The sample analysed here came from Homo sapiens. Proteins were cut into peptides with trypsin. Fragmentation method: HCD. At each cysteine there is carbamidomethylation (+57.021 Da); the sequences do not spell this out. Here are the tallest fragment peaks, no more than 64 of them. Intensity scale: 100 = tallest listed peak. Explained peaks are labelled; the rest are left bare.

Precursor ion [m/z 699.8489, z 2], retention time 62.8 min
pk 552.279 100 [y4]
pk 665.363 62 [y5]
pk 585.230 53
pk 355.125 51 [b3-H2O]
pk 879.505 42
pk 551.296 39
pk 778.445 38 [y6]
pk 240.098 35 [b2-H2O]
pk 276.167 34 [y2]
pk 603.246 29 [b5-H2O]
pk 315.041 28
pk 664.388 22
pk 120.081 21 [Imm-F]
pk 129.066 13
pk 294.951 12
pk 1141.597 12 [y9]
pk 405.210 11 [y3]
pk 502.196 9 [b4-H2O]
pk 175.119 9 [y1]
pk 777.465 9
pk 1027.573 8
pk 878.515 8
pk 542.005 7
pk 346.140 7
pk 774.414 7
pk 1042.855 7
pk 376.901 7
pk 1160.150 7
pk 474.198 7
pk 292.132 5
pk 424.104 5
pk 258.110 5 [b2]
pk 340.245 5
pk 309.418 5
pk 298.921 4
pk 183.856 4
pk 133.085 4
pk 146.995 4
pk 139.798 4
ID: EQDFTLIFQ(deam)TR
Estimated confidence: 99%
Close rivals: none
Chemical formula: C63H95N15O21
Error: +0.4 ppm
Bond coverage: 7 of 10
Protein: Ubiquitin carboxyl-terminal hydrolase 19 (USP19, O94966)
Location: 317-327
Taxon: Homo sapiens
Residues the ladder does not order: E1-Q2, D3-T5